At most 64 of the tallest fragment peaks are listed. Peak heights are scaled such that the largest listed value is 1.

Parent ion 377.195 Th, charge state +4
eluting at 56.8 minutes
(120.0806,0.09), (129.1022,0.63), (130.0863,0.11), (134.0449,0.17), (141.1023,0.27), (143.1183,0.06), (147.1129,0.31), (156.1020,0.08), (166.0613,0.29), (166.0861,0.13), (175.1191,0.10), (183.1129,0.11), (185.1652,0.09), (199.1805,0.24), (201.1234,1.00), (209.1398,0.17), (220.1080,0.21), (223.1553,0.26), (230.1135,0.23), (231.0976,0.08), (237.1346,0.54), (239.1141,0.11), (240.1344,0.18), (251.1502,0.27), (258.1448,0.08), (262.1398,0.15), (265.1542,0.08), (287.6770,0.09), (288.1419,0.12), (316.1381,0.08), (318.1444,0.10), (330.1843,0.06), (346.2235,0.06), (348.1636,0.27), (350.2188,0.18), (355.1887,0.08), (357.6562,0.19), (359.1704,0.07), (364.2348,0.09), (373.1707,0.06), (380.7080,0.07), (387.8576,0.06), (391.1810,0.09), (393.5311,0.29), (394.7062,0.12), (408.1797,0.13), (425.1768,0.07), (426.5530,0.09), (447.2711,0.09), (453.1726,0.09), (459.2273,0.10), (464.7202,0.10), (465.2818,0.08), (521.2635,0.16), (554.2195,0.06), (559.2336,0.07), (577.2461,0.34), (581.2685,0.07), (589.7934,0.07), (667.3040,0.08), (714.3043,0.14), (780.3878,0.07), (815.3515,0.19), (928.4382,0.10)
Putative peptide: N(deam)LVHIITHGEEKD
Conf.: very high
Modified residues: deamidation on N1 | Chemical formula: C65H104N18O23 | Backbone bonds with an ion: 10 of 12 | Protein: Myosin regulatory light chain 2, ventricular/cardiac muscle isoform (MYL2, P10916) | Protein's organism: Homo sapiens | Precursor neutral mass: 1504.751 Da
Interpreted peaks: 134.0449 y1; 201.1234 a2; 262.1398 y2; 350.2188 LVH internal; 357.6562 y6^2+; 364.2348 HII internal; 373.1707 y3-18; 391.1810 y3; 393.5311 y10^3+; 408.1797 y7^2+; 425.1768 THGE internal; 426.5530 y11^3+; 453.1726 HGEE internal; 464.7202 y8^2+; 465.2818 HIIT internal; 521.2635 y9^2+; 559.2336 y5-18; 577.2461 y5; 589.7934 y10^2+; 714.3043 y6; 815.3515 y7; 928.4382 y8

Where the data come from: Sample source (organism): Homo sapiens. Acquired with HCD fragmentation.